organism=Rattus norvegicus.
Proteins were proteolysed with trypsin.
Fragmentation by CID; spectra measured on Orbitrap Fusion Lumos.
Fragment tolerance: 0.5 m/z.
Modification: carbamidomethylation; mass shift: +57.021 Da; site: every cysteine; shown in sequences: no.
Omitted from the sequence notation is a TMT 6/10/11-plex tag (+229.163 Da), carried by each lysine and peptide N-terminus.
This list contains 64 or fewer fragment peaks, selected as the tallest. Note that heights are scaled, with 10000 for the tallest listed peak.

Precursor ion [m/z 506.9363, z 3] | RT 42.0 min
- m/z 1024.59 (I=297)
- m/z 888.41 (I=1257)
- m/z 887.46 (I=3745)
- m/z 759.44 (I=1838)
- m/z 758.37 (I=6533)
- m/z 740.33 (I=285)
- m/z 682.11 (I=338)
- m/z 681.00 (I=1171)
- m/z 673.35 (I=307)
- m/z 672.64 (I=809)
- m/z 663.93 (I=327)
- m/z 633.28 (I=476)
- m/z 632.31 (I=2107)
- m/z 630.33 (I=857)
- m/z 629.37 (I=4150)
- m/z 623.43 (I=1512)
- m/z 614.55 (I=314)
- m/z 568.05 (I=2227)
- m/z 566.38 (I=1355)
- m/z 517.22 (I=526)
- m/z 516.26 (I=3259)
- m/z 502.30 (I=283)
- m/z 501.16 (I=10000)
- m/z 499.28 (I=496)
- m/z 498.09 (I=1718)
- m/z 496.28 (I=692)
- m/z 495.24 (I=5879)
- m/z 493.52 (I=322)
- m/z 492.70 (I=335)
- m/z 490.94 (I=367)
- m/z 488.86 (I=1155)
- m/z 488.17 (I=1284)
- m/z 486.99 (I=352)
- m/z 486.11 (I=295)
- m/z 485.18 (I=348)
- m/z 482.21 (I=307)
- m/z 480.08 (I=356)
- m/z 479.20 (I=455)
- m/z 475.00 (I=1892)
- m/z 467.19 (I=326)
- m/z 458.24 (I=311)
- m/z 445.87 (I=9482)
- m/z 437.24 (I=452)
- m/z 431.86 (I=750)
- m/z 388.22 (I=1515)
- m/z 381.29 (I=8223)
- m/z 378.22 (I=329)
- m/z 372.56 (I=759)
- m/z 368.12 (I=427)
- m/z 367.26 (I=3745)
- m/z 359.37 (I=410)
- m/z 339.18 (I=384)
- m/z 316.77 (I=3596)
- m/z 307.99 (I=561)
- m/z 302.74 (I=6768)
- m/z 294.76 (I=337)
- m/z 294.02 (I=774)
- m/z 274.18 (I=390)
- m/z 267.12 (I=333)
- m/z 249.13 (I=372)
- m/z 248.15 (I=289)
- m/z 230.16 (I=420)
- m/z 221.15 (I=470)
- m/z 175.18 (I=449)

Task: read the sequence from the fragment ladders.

Precursor (3+) at m/z 506.9363: neutral mass 1517.787 Da.

Series: y; read from: C-terminus; start: water plus a proton (19.018):
y1 175.18: +156.16 = R
y2 274.18: +99.00 = V
y3 388.22: +114.04 = N
y4 516.26: +128.04 = Q
y5 629.37: +113.11 = L/I
y6 758.37: +129.00 = E
y7 887.46: +129.09 = E
y8 1024.59: +137.13 = H
How far from the last y ion to MH+? 494.20 = a gap that fits H + Q, after taking off the terminal +229.16 (order open)

b series, read from the N-terminus, starting from a proton (1.007):
b1 367.26: +366.25 = H with the terminal +229.16
b2 495.24: +127.98 = Q
b3 632.31: +137.07 = H

Result: HQHEEIQNVR, 1517.790 Da (calculated). Note that the steps do not separate L from I.

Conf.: very high, 99%
Matched peaks: 175.18 y1+ +R, 274.18 y2+ +V, 388.22 y3+ +N, 516.26 y4+ +Q, 629.37 y5+ +I, 758.37 y6+ +E, 887.46 y7+ +E, 1024.59 y8+ +H, 367.26 b1+ +H, 495.24 b2+ +Q, 248.15 b2++, 632.31 b3+ +H, 316.77 b3++, 381.29 b4++ +E, 445.87 b5++ +E, 566.38 b7++ +IQ, 623.43 b8++ +N, 672.64 b9++ +V, 339.18 a1+, 467.19 a2+, 501.16 p-H2O+++, 368.12 b1+ 13C, 496.28 b2+ 13C, 517.22 y4+ 13C, 630.33 y5+ 13C, 633.28 b3+ 13C, 759.44 y6+ 13C, 888.41 y7+ 13C